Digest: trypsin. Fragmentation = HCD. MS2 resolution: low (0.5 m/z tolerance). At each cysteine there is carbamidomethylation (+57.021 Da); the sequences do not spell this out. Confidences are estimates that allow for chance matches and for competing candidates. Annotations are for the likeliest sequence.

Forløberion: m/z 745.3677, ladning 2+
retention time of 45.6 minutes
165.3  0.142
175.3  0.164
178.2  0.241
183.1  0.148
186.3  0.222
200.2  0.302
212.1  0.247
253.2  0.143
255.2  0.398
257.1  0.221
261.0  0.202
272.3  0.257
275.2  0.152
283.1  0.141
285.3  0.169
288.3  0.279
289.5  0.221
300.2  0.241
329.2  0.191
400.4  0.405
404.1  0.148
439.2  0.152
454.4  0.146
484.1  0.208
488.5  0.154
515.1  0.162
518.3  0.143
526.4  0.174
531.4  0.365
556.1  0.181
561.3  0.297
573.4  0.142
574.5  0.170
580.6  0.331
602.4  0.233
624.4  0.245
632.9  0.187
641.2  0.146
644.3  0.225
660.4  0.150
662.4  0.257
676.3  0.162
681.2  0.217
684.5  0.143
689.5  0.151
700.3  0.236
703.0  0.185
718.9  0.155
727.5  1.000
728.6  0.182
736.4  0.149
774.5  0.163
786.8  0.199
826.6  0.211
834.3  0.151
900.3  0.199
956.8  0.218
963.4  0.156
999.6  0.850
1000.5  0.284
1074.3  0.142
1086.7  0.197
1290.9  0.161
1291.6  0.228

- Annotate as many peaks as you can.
  - 183.1: b_2-17
- 186.3: y_2-18
- 200.2: b_2
- 257.1: b_3
- 288.3: y_3-17
- 531.4: y_5
- 602.4: y_6
- 736.4: parent-18^2+
- 774.5: b_8
- 999.6: y_10
- 1000.5: y_10 isotope
- 1086.7: y_11

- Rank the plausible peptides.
    AQGFSPSVNAPETGK: very strong

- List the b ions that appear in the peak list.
  b2, b3 and b8.